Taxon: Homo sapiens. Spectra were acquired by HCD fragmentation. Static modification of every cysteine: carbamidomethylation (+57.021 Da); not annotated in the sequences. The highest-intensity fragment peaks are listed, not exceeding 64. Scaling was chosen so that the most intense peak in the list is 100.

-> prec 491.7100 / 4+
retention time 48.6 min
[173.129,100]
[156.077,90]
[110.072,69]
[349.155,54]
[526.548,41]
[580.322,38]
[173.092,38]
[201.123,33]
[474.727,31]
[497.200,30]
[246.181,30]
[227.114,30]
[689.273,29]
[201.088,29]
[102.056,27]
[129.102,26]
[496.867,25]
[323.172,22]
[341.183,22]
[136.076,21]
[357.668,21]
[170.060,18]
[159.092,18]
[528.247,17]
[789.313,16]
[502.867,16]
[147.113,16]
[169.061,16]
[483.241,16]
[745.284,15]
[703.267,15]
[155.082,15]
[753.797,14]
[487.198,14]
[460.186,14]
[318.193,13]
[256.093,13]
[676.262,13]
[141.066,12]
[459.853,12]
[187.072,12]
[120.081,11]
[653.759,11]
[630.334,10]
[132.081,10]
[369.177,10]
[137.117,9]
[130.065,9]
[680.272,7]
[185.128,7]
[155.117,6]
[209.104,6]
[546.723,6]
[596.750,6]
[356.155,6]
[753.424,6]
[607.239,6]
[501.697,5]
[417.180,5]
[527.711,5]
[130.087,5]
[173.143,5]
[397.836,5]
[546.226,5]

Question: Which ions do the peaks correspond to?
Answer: 156.08 = y1; 227.11 = y2; 356.16 = y3; 487.20 = y4; 745.28 = y6; 527.71 = y9++; 397.84 = y10+++; 653.76 = y11++; 689.27 = y12++; 459.85 = y12+++; 753.80 = y13++; 502.87 = y13+++; 789.31 = y14++; 526.55 = y14+++; 187.07 = b2; 209.10 = y2-H2O; 680.27 = y12-H2O++; 169.06 = b2-H2O; 256.09 = b3-H2O; 369.18 = b4-H2O; 102.06 = a1; 110.07 = H immonium; 460.19 = y12+++ M+1

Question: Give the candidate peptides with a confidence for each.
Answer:
#1 EGSLAEADHTAHEEMEAH, 0.99

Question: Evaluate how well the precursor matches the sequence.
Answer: m/z calculated: 491.7076. Resulting error: +4.8 ppm.

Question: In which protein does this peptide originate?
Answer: SAFB-like transcription modulator (SLTM, Q9NWH9), residues 215 to 232.

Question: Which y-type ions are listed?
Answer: y1, y2, y3, y4, y6, y9, y10, y11, y12, y13 and y14.

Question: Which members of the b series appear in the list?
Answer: b2.